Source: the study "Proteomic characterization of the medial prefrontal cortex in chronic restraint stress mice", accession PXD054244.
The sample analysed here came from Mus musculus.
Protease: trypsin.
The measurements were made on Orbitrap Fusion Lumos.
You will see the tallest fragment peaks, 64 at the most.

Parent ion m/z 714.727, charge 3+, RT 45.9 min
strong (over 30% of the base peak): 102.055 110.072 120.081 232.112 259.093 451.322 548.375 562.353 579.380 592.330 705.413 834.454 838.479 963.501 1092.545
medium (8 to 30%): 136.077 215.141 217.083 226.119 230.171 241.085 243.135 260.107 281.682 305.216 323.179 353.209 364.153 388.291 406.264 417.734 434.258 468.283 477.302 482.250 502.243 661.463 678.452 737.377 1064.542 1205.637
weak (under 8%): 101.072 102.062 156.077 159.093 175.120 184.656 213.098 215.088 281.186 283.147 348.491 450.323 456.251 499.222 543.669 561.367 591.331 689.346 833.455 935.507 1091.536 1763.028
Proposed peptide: (tmtpro)-TADLEEELVC(cam)VQK(tmtpro)
Conf.: 0.99
Modifications: a TMTpro tag on the N-terminus, carbamidomethylation on C10 and a TMTpro tag on K13
Chemical formula: C80[13C]14H158N18[15N]4O31S
Intensity explained: 67%
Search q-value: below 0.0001
Protein's organism: Mus musculus
Neutral mass: 2141.159 Da
Residues whose order the peaks leave open: none
Peak labels:
* 101.072 = imm Q
* 102.055 = imm E
* 215.141 = internal LE-28
* 232.112 = internal VC(cam)-28
* 241.085 = internal EE-18
* 243.135 = internal LE
* 259.093 = internal EE
* 260.107 = internal VC(cam)
* 281.682 = y(2)-17(2+)
* 305.216 = whole tag
* 406.264 = b(1)
* 451.322 = y(1)
* 477.302 = b(2)
* 561.367 = y(2)-18
* 562.353 = y(2)-17
* 579.380 = y(2)
* 592.330 = b(3)
* 678.452 = y(3)
* 705.413 = b(4)
* 834.454 = b(5)
* 838.479 = y(4)
* 935.507 = a(6)
* 963.501 = b(6)
* 1064.542 = a(7)
* 1092.545 = b(7)
* 1205.637 = b(8)